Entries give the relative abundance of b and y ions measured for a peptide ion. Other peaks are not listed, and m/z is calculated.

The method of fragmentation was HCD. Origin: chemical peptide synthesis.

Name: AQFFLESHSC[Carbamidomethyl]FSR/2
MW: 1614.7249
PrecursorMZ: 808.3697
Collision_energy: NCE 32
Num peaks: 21
175.119 10 y(1)
200.103 100 b(2)
262.151 4 y(2)
347.171 58 b(3)
409.219 3 y(3)
440.690 3 y(7)++
494.240 15 b(4)
505.211 6 y(8)++
561.753 16 y(9)++
569.250 10 y(4)
635.288 27 y(10)++
656.282 42 y(5)
708.822 33 y(11)++
772.851 7 y(12)++
793.341 35 y(6)
880.373 86 y(7)
1009.416 91 y(8)
1122.500 78 y(9)
1207.520 2 b(10)
1269.568 48 y(10)
1416.636 39 y(11)

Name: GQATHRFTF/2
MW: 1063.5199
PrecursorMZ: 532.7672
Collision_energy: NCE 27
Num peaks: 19
166.086 43 y(1)
186.087 67 b(2)
257.124 21 b(3)
267.134 15 y(2)
326.170 9 b(6)++
354.185 8 y(5)++
358.172 3 b(4)
399.704 15 b(7)++
404.709 18 y(6)++
440.227 38 y(7)++
450.228 52 b(8)++
504.257 9 y(8)++
570.303 29 y(4)
651.332 11 b(6)
707.362 46 y(5)
798.401 9 b(7)
808.410 63 y(6)
879.447 100 y(7)
899.448 4 b(8)

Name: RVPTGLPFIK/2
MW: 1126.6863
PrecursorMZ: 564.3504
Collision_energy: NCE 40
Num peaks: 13
147.113 30 y(1)
256.177 4 b(2)
260.197 17 y(2)
312.695 5 b(6)++
361.221 7 b(7)++
407.265 3 y(3)
504.318 11 y(4)
511.299 33 b(5)
624.383 100 b(6)
721.436 3 b(7)
868.504 46 b(8)
872.524 2 y(8)
981.588 5 b(9)

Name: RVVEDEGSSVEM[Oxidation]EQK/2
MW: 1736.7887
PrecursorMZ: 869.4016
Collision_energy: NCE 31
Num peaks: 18
147.113 31 y(1)
275.171 45 y(2)
355.245 14 b(3)
404.214 18 y(3)
484.288 21 b(4)
551.249 35 y(4)
599.315 89 b(5)
680.292 21 y(5)
728.357 37 b(6)
872.411 22 b(8)
959.443 38 b(9)
1010.446 14 y(9)
1058.511 79 b(10)
1139.489 20 y(10)
1187.554 100 b(11)
1334.589 22 b(12)
1463.632 36 b(13)
1591.690 20 b(14)

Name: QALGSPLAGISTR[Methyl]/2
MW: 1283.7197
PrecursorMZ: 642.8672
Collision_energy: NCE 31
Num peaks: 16
189.135 6 y(1)
200.103 22 b(2)
313.187 18 b(3)
377.214 8 y(3)
414.751 23 y(8)++
457.241 5 b(5)
458.267 1 y(9)++
490.298 2 y(4)
547.320 22 y(5)
618.357 27 y(6)
731.441 9 y(7)
828.494 100 y(8)
915.526 18 y(9)
972.547 54 y(10)
1085.631 34 y(11)
1156.668 5 y(12)

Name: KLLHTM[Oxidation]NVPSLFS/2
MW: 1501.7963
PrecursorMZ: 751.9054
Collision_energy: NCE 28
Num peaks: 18
106.050 5 y(1)
242.186 6 b(2)
253.118 47 y(2)
355.270 9 b(3)
366.202 4 y(3)
427.731 7 b(7)++
477.266 54 b(8)++
492.329 15 b(4)
525.792 16 b(9)++
550.287 53 y(5)
569.308 41 b(10)++
625.850 46 b(11)++
699.384 38 b(12)++
854.455 9 b(7)
953.524 100 b(8)
1137.609 9 b(10)
1250.693 20 b(11)
1261.625 5 y(11)

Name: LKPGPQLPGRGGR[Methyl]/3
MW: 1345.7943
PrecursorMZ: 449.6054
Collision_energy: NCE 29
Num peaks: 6
189.135 2 y(1)
242.186 3 b(2)
476.278 7 y(9)++
504.789 12 y(10)++
553.315 100 y(11)++
613.353 1 y(6)